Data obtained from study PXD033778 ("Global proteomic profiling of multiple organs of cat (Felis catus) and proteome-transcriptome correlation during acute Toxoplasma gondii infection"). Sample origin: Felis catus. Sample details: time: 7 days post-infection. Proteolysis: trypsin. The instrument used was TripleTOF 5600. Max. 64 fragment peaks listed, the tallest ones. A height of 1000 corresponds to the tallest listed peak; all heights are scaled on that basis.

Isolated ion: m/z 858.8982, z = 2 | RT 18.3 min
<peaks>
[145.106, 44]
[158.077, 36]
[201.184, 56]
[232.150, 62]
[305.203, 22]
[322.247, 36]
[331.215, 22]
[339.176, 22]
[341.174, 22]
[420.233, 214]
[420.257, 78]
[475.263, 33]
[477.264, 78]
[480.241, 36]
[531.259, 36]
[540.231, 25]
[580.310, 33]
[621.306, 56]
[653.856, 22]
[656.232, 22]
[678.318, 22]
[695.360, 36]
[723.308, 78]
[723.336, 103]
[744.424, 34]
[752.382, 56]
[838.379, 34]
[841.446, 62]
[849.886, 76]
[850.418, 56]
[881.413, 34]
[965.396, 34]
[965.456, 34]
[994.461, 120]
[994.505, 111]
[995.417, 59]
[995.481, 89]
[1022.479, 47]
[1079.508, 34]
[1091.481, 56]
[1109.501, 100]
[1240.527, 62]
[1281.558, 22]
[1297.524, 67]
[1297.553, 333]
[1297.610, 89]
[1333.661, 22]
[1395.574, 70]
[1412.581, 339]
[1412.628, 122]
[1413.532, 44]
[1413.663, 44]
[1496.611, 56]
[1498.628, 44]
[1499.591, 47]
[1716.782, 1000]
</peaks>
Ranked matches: {"[+304.2054]-DGMDNQGGYGSVGR": 0.99}
Mods: an iTRAQ 8-plex tag on the N-terminus
Calculated monoisotopic mass: 1715.7840 Da
Precursor error: -1.3 ppm
Explained intensity: 31%
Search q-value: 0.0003
Protein match: RRM domain-containing protein (HNRNPH3, A0ABI7ZBL6)
Residues: 288-301
Taxon: Felis catus
Residues whose order the peaks leave open: N5-Q6, G8-Y9, G10-S11, V12-R14
Fragment ions: {"331.215": "y(3)", "475.263": "y(5)", "695.360": "y(7)", "752.382": "y(8)", "994.461": "y(10)", "1109.501": "y(11)", "1240.527": "y(12)", "1297.553": "y(13)", "420.233": "b(1)", "477.264": "b(2)", "723.336": "b(4)", "621.306": "y(6)-NH3", "678.318": "y(7)-NH3", "339.176": "y(7)-H2O++", "1091.481": "y(11)-H2O", "1281.558": "b(10)-H2O", "580.310": "a(3)", "849.886": "precursor-H2O++"}